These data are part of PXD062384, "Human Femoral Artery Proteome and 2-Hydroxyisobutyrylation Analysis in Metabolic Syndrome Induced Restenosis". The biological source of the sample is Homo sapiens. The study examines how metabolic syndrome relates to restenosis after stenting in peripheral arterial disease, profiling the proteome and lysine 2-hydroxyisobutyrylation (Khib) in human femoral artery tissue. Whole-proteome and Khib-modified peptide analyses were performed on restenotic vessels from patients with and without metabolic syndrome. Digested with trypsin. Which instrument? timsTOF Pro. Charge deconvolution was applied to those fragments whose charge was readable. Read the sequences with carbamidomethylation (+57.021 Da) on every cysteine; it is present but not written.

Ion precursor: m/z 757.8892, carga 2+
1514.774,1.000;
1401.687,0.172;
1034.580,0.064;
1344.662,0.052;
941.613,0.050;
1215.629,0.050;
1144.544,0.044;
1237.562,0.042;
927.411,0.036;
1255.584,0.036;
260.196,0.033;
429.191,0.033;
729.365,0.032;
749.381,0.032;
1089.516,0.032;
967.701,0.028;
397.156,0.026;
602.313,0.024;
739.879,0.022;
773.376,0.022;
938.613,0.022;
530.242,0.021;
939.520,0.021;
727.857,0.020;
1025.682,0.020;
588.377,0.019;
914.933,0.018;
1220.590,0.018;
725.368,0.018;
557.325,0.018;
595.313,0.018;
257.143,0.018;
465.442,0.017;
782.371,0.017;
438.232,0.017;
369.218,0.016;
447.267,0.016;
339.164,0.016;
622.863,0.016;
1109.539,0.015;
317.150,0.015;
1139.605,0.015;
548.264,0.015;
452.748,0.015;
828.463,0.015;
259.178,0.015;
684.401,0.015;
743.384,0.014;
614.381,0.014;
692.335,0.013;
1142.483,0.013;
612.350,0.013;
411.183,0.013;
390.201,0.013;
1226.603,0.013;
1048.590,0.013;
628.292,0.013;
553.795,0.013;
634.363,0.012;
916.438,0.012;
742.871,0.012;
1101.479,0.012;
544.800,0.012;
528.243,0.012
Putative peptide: IGEEFLTDLSQLK, carrying a sodium ion in place of a proton (+21.982 Da) at an undetermined site
Match probability: 0.90
Source protein: Glycogen phosphorylase, brain form (PYGB, P11216); Location: 508-520; Organism: Homo sapiens; Neutral mass: 1513.764 Da
Matched peaks: 260.196: y2 | 390.201: int EFL | 411.183: b4-H2O | 429.191: b4 | 588.377: y5 | 692.335: y12-H2O++ | 725.368: y6 | 749.381: precursor-NH3++ | 927.411: b8 | 939.520: y8 | 1215.629: y10 | 1237.562: b11-H2O | 1255.584: b11 | 1344.662: y11 | 1401.687: y12 | 1514.774: precursor